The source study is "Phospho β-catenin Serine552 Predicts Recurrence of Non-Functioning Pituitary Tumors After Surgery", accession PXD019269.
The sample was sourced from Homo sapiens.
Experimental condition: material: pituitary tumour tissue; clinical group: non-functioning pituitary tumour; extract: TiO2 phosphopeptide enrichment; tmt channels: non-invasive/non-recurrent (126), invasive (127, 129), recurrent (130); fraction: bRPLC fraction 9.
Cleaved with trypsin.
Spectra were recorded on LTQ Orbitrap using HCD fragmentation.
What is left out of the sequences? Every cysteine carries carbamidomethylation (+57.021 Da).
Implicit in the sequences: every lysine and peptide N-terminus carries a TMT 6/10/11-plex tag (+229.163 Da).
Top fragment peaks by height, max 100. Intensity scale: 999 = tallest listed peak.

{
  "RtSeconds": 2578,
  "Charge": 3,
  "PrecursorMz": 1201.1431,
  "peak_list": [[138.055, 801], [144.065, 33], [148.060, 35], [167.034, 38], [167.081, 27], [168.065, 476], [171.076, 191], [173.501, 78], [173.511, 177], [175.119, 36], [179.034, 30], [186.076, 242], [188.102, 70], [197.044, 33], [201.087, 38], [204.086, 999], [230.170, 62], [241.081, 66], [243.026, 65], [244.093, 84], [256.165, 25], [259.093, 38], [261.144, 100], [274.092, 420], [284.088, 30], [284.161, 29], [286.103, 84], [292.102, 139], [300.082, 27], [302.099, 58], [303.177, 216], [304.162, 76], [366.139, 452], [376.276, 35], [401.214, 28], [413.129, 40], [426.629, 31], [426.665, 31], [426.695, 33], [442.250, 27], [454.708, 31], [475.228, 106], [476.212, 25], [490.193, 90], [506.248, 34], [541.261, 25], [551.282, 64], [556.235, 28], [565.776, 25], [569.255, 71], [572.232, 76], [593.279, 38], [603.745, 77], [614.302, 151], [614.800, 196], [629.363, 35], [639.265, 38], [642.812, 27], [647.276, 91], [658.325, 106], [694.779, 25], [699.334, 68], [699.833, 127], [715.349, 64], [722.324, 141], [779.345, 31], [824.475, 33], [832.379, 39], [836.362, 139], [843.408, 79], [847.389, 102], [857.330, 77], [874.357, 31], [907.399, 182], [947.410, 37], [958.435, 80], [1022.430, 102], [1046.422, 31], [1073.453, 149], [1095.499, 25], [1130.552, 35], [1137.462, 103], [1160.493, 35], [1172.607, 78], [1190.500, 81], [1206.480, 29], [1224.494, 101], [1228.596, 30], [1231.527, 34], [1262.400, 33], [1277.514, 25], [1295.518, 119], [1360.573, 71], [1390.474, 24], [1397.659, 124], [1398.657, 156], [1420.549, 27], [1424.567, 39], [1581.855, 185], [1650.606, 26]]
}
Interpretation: M(ox)ESEGGADDSAEEGDLLDDDDNEDRGDDQLE
Est. probability: 0.90
Alternatives: none
Mods: oxidation on M1; Monoisotopic mass: 3600.4128 Da; Share of listed intensity explained: 22%; Backbone bonds with an ion: 18 of 30; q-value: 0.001; Protein: Heterogeneous nuclear ribonucleoproteins C1/C2 (HNRNPC, P07910); Position in protein: 251-281; Taxon: Homo sapiens
Interpreted peaks: 907.399: b7; 1073.453: b9-64; 722.324: b4; 836.362: b6; 1295.518: b11; 658.325: b4-64; 1137.462: b9; 1022.430: b8; 1224.494: b10; 261.144: y2; 1190.500: y10; 958.435: b8-64; 843.408: b7-64; 1360.573: b12-64; 715.349: b5-64; 230.170: whole tag; 832.379: y7; 1424.567: b12; 593.279: b3; 947.410: y8; 1160.493: b10-64; 148.060: y1; 506.248: b2; 1231.527: b11-64; 779.345: b5; 1206.480: b10-18; 442.250: b2-64; 1420.549: y12; 1650.606: y14; 1277.514: b11-18